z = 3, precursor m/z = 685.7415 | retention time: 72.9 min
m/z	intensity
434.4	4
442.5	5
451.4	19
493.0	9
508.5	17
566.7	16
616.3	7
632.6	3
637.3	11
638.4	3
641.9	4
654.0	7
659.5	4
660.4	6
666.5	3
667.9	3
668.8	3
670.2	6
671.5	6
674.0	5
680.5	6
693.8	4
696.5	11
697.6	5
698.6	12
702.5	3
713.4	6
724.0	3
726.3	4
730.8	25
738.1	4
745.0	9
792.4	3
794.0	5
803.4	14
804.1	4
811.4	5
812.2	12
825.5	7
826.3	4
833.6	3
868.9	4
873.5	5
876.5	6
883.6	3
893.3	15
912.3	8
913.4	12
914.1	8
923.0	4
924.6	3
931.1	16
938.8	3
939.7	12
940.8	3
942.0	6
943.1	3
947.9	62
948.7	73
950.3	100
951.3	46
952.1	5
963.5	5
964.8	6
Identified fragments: 451.4 y1 +K[TMTpro]; 883.6 y2 +K[TMTpro]; 493.0 y3^2+ +T; 566.7 y4^2+ +F; 696.5 b3 +[TMTpro]-EFD; 825.5 b4 +E; 924.6 b5 +V; 697.6 b3 isotope; 826.3 b4 isotope
ID: [TMTpro]-EFDEVFTK[TMTpro]K[TMTpro] [strong]
Molecular formula: C77[13C]21H154N14[15N]6O26; Calculated mass: 2054.1870 Da; Bond coverage: 6 of 8; Protein: Coiled-coil domain-containing protein 117 (CCDC117, Q8IWD4); Residues: 188-196; Protein's organism: Homo sapiens

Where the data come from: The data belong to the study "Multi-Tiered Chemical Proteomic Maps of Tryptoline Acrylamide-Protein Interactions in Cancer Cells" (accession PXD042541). Sample origin: Homo sapiens. The study maps protein targets of stereochemically defined, alkyne-tagged tryptoline acrylamide electrophiles (stereoprobes) in human cancer cells. It combines protein-directed and cysteine-directed activity-based protein profiling of compound-treated cells. Each run appears to combine several compound treatments in one multiplexed sample. Conditions of this sample: strain: Ramos; material: cells. The protein sample was treated with trypsin for digestion. Tandem mass spectra were obtained by CID. Low-resolution MS/MS; allow 0.5 m/z on fragment masses.